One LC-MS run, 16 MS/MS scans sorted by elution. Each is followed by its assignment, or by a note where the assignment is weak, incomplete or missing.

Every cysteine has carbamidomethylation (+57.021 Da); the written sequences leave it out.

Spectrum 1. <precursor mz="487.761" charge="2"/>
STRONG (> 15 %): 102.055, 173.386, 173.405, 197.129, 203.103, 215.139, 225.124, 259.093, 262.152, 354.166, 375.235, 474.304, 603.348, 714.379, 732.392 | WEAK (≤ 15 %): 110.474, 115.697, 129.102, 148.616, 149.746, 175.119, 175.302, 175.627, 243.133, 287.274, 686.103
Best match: EIEEVISR
Certainty: secure, 99%
Cleavages seen: 6 of 7
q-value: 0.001
Taxon: Ferrimicrobium acidiphilum
Assigned peaks: 175.119 y1 | 262.152 y2 | 375.235 y3 | 474.304 y4 | 603.348 y5 | 732.392 y6 | 243.133 b2 | 714.379 y6-H2O | 225.124 b2-H2O | 354.166 b3-H2O | 102.055 a1 | 215.139 a2 | 259.093 int(EE)

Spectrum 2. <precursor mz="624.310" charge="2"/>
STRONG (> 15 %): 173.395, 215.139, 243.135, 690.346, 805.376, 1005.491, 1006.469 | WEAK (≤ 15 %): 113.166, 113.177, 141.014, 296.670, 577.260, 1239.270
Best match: IESIDISDAER
Certainty: probable, 90%
Cleavages seen: 4 of 10
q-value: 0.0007
Taxon: Ferrimicrobium acidiphilum
Assigned peaks: 577.260 y5 | 690.346 y6 | 805.376 y7 | 1005.491 y9 | 243.135 b2 | 215.139 a2

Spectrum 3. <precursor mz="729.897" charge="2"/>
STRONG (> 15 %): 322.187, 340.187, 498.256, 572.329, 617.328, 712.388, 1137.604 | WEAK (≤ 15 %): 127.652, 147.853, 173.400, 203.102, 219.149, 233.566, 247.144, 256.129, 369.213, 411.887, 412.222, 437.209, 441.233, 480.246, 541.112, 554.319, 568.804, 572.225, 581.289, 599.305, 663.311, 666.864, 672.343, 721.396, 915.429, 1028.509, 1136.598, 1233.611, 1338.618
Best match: LYHLLRPEDFR
Certainty: probable, 90%
Cleavages seen: 3 of 10
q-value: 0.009
Taxon: Ferrimicrobium acidiphilum
Assigned peaks: 322.187 y2 | 437.209 y3 | 663.311 y5 | 1137.604 b9 | 721.396 precursor-NH3 2+

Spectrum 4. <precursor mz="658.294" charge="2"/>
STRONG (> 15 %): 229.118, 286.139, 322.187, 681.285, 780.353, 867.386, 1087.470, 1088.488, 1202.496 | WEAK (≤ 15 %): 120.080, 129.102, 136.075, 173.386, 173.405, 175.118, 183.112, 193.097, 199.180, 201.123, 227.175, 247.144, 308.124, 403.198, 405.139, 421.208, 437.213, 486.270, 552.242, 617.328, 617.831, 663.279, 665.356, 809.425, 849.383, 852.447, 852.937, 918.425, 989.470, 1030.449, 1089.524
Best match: LDGYSVEDDFR
Certainty: secure, 99%
Cleavages seen: 10 of 10
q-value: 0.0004
Taxon: Ferrimicrobium acidiphilum
Assigned peaks: 175.118 y1 | 322.187 y2 | 437.213 y3 | 552.242 y4 | 681.285 y5 | 780.353 y6 | 867.386 y7 | 1030.449 y8 | 1087.470 y9 | 1202.496 y10 | 229.118 b2 | 286.139 b3 | 663.279 y5-H2O | 201.123 a2 | 308.124 int(GYS) | 120.080 immonium F | 136.075 immonium Y

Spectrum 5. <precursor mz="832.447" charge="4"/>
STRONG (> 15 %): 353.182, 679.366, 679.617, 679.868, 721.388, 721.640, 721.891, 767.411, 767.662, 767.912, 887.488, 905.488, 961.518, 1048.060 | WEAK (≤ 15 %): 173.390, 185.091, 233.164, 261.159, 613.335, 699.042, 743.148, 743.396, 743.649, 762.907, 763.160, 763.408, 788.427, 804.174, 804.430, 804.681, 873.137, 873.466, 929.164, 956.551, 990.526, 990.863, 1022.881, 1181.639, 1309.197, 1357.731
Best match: LFPSPAPPSAPAVPSHPTLGHGPTGPVSVLQTGR
Certainty: probable, 90%
Cleavages seen: 12 of 33
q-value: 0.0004
Taxon: Ferrimicrobium acidiphilum
Assigned peaks: 956.551 y9 | 788.427 y16 2+ | 887.488 y18 2+ | 1048.060 y21 2+ | 699.042 y21 3+ | 1181.639 y24 2+ | 1309.197 y27 2+ | 873.137 y27 3+ | 1357.731 y28 2+ | 905.488 y28 3+ | 929.164 y29 3+ | 990.526 y31 3+ | 743.148 y31 4+ | 1022.881 y32 3+ | 767.411 y32 4+ | 804.174 y33 4+ | 261.159 b2 | 613.335 b6 | 961.518 b20 2+ | 233.164 a2 | 353.182 int(PSPA) | 743.396 y31 4+ iso1 | 743.649 y31 4+ iso2 | 767.662 y32 4+ iso1 | 767.912 y32 4+ iso2 | 804.430 y33 4+ iso1 | 804.681 y33 4+ iso2 | 873.466 y27 3+ iso1 | 990.863 y31 3+ iso1

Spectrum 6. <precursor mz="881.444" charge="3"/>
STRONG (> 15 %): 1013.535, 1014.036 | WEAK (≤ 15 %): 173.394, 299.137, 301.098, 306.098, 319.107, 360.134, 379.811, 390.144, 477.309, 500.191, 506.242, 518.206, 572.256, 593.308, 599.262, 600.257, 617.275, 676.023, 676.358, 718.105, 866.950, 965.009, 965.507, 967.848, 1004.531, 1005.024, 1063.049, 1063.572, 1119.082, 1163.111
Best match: GTCAQVPPVFSNSGTLCTHALVLGR
Certainty: probable, 90%
Cleavages seen: 6 of 24
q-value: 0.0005
Assigned peaks: 866.950 y16 2+ | 965.009 y18 2+ | 1013.535 y19 2+ | 319.107 b3 | 390.144 b4 | 518.206 b5 | 617.275 b6 | 1004.531 y19-H2O 2+ | 1005.024 y19-NH3 2+ | 301.098 b3-H2O | 500.191 b5-H2O | 599.262 b6-H2O | 360.134 int(CAQ) | 965.507 y18 2+ iso1 | 1014.036 y19 2+ iso1

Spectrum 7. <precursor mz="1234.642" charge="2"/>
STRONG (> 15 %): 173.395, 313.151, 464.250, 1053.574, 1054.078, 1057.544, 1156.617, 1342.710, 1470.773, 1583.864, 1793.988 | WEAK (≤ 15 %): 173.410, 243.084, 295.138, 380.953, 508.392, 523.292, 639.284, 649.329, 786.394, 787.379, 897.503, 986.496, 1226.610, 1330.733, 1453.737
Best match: SSSTPSQPIIQSVVASIHGQPYGK
Certainty: probable, 90%
Cleavages seen: 11 of 23
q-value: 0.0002
Taxon: Ferrimicrobium acidiphilum
Assigned peaks: 464.250 y4 | 649.329 y6 | 786.394 y7 | 986.496 y9 | 1057.544 y10 | 1156.617 y11 | 1342.710 y13 | 1470.773 y14 | 1583.864 y15 | 1793.988 y17 | 897.503 y17 2+ | 1053.574 y20 2+ | 1453.737 y14-NH3 | 295.138 int(PSQ-H2O) | 313.151 int(PSQ) | 523.292 int(PSQPI) | 1054.078 y20 2+ iso1

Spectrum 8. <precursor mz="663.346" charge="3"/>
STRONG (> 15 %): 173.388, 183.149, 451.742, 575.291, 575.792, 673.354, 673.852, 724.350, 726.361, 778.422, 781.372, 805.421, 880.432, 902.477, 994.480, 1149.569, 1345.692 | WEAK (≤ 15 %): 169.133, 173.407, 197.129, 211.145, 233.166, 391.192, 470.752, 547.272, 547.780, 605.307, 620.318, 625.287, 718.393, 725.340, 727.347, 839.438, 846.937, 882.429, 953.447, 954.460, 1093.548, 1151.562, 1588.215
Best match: LFGNGPTGLTQPSIANWSK
Certainty: uncertain, 60%
Assigned peaks: 605.307 y5 | 718.393 y6 | 805.421 y7 | 902.477 y8 | 451.742 y8 2+ | 726.361 b8-H2O | 727.347 b8-NH3 | 839.438 b9-H2O | 233.166 a2
Probably mixed in: HIDAGMVGVNVPIPVPVAYHSFGGSK (4+, m/z 662.85): 724.350 b7 | 781.372 b8 | 880.432 b9 | 953.447 y9 | 994.480 b10 | 1093.548 b11 | 1149.569 y11 | 1345.692 y13

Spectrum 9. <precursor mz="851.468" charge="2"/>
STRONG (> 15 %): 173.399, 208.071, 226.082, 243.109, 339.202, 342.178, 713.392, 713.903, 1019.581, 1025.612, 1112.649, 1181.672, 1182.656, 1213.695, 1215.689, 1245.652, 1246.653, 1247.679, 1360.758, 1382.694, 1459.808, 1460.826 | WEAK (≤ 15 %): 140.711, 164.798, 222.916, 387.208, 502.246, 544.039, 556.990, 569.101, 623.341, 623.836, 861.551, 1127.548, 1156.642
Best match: NQVFTSPSAAAAVILGR
Certainty: probable, 90%
Cleavages seen: 5 of 16
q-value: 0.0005
Taxon: Ferrimicrobium acidiphilum
Assigned peaks: 1025.612 y11 | 1112.649 y12 | 1213.695 y13 | 1360.758 y14 | 243.109 b2 | 342.178 b3 | 226.082 b2-NH3 | 1127.548 b12-H2O

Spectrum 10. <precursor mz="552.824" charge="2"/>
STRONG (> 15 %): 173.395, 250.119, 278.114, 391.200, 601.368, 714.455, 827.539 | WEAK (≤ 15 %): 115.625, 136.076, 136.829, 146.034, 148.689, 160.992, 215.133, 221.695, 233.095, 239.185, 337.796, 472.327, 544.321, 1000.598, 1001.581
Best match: NYLIEALLR
Certainty: secure, 99%
Cleavages seen: 4 of 8
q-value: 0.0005
Taxon: Ferrimicrobium acidiphilum
Assigned peaks: 472.327 y4 | 601.368 y5 | 714.455 y6 | 827.539 y7 | 278.114 b2 | 391.200 b3 | 250.119 a2 | 136.076 immonium Y

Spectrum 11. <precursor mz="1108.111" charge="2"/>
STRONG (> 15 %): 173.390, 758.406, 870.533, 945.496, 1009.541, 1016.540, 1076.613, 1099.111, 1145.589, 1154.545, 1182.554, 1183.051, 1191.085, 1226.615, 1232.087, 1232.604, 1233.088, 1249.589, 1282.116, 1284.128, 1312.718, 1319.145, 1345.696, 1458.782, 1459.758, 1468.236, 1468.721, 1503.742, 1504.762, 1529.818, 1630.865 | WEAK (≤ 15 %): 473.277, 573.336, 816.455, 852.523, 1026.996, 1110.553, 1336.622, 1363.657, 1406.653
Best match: LGSLTLTALLSEAEKDEIVGR
Certainty: secure, 99%
Cleavages seen: 10 of 20
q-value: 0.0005
Taxon: Ferrimicrobium acidiphilum
Assigned peaks: 573.336 y5 | 816.455 y7 | 945.496 y8 | 1016.540 y9 | 1145.589 y10 | 1232.604 y11 | 1345.696 y12 | 1458.782 y13 | 1529.818 y14 | 1630.865 y15 | 870.533 b9 | 852.523 b9-H2O | 1099.111 precursor-H2O 2+

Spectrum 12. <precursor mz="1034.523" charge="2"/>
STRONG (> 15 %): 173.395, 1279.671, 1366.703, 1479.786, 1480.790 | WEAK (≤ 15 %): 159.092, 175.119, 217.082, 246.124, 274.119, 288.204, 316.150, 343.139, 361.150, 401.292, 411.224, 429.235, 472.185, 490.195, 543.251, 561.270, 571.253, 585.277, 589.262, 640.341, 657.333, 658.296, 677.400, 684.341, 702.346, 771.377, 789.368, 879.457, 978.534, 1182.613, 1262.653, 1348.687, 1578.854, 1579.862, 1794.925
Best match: SWSEVLSPFGVSDFELIR
Certainty: secure, 99%
Cleavages seen: 13 of 17
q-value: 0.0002
Taxon: Ferrimicrobium acidiphilum
Assigned peaks: 175.119 y1 | 288.204 y2 | 401.292 y3 | 677.400 y5 | 879.457 y7 | 978.534 y8 | 1182.613 y10 | 1279.671 y11 | 640.341 y11 2+ | 1366.703 y12 | 1479.786 y13 | 1578.854 y14 | 1794.925 y16 | 274.119 b2 | 361.150 b3 | 490.195 b4 | 589.262 b5 | 702.346 b6 | 1262.653 y11-NH3 | 1348.687 y12-H2O | 343.139 b3-H2O | 472.185 b4-H2O | 571.253 b5-H2O | 684.341 b6-H2O | 246.124 a2 | 561.270 a5 | 217.082 int(SE) | 316.150 int(SEV) | 429.235 int(SEVL) | 159.092 immonium W | 1480.790 y13 iso1 | 1579.862 y14 iso1

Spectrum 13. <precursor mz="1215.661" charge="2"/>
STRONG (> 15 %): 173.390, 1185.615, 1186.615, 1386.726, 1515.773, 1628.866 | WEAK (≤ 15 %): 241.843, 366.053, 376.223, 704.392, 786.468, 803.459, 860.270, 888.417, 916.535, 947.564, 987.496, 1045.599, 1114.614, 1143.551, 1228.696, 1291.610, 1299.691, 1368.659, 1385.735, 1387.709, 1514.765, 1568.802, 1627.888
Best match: YLVVTQVLESIPGLDASDIEIR
Certainty: probable, 90%
Cleavages seen: 7 of 21
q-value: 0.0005
Taxon: Ferrimicrobium acidiphilum
Assigned peaks: 1185.615 y11 | 1385.735 y13 | 1514.765 y14 | 376.223 b3 | 704.392 b6 | 803.459 b7 | 916.535 b8 | 1045.599 b9 | 1627.888 b15 | 1114.614 b10-H2O | 1228.696 b11-NH3 | 1186.615 y11 iso1

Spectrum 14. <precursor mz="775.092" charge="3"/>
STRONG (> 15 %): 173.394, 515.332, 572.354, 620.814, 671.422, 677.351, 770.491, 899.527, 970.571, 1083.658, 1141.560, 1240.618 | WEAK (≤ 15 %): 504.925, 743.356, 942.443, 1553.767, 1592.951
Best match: TLDNEGLAQAQVLAEVVGGVLAR
Certainty: probable, 90%
Cleavages seen: 10 of 22
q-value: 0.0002
Taxon: Ferrimicrobium acidiphilum
Assigned peaks: 515.332 y5 | 572.354 y6 | 671.422 y7 | 770.491 y8 | 899.527 y9 | 970.571 y10 | 1083.658 y11 | 743.356 b7 | 942.443 b9 | 1141.560 b11 | 1240.618 b12 | 1553.767 b15

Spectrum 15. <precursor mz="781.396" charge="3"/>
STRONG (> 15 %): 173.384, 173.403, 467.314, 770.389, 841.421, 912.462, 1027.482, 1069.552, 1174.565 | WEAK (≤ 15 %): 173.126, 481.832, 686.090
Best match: WLELTESPIVFDAAYDFLGR
Certainty: probable, 90%
Cleavages seen: 6 of 19
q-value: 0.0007
Taxon: Ferrimicrobium acidiphilum
Assigned peaks: 770.389 y6 | 841.421 y7 | 912.462 y8 | 1027.482 y9 | 1174.565 y10 | 1069.552 b9

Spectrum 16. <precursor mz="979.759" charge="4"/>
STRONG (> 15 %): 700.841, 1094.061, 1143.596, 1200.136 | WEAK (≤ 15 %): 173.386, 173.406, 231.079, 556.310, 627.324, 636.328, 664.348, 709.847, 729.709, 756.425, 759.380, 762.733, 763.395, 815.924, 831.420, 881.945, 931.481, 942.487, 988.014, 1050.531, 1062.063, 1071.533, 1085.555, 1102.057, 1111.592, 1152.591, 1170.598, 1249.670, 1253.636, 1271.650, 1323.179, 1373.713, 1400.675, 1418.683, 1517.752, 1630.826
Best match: TGINGLSIADEVTM(ox)VIVPDLVTAATRPDGTIDLAM(ox)WK
Certainty: probable, 90%
Cleavages seen: 16 of 36
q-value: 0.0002
Taxon: Ferrimicrobium acidiphilum
Assigned peaks: 664.348 y5 | 1050.531 y9 | 831.420 y15 2+ | 881.945 y16 2+ | 931.481 y17 2+ | 988.014 y18 2+ | 1094.061 y20 2+ | 729.709 y20 3+ | 1143.596 y21 2+ | 762.733 y21 3+ | 1200.136 y22 2+ | 1249.670 y23 2+ | 1323.179 y24 2+ | 1373.713 y25 2+ | 556.310 b6 | 756.425 b8 | 942.487 b10 | 1071.533 b11 | 1170.598 b12 | 1271.650 b13 | 1418.683 b14 | 1517.752 b15 | 1630.826 b16 | 1062.063 y20-CH4SO 2+ | 1085.555 y20-NH3 2+ | 1111.592 y21-CH4SO 2+ | 1152.591 b12-H2O | 1253.636 b13-H2O | 1400.675 b14-H2O

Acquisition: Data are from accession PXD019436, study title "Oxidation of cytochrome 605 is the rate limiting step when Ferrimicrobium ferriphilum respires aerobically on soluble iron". The origin of the sample is Ferrimicrobium acidiphilum DSM 19497. Sample details: run type: fraction series; strain: DSM 19497; material: cells; fraction: basic reverse phase fraction 03. Enzyme used for proteolysis: trypsin. Precursors were fragmented using HCD; instrument: Orbitrap Fusion.